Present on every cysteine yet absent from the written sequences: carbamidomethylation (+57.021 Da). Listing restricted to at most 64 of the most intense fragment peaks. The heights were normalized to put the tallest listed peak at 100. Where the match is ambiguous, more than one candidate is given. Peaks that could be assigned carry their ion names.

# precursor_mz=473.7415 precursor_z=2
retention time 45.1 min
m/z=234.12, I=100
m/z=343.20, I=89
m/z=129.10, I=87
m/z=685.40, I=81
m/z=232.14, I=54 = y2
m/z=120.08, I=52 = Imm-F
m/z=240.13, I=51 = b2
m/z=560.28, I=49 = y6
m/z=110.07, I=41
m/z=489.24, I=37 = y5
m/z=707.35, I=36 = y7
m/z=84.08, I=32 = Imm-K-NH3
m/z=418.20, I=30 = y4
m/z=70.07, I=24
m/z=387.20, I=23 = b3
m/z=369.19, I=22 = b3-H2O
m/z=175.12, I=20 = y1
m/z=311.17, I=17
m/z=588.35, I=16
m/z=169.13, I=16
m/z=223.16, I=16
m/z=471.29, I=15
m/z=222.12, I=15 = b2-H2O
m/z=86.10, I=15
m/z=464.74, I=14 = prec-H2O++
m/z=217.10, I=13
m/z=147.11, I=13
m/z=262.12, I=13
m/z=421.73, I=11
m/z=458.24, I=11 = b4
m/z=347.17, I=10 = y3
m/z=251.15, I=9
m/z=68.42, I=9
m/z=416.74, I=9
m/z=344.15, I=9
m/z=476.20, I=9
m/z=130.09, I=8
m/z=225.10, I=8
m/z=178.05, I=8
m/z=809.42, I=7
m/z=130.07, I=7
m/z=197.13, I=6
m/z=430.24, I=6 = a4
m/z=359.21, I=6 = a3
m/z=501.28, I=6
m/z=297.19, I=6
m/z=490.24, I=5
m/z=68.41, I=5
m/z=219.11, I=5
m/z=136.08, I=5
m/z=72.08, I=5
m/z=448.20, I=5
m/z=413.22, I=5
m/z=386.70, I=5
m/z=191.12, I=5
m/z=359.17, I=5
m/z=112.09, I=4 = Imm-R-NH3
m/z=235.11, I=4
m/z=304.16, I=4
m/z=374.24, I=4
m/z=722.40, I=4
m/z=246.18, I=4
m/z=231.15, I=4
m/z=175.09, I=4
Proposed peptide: [Gln->pyro-Glu]-QKFAAADGR, 0.99
Mods: cyclisation to pyroglutamate on the N-terminus
Molecular formula: C41H63N13O13
Calculated mass: 945.4668 Da
Precursor mass error: +1.7 ppm
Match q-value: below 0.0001
Protein's organism: Staphylococcus aureus
Neutral mass: 945.468 Da

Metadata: Sample species: Staphylococcus aureus. Protease for the digest: trypsin.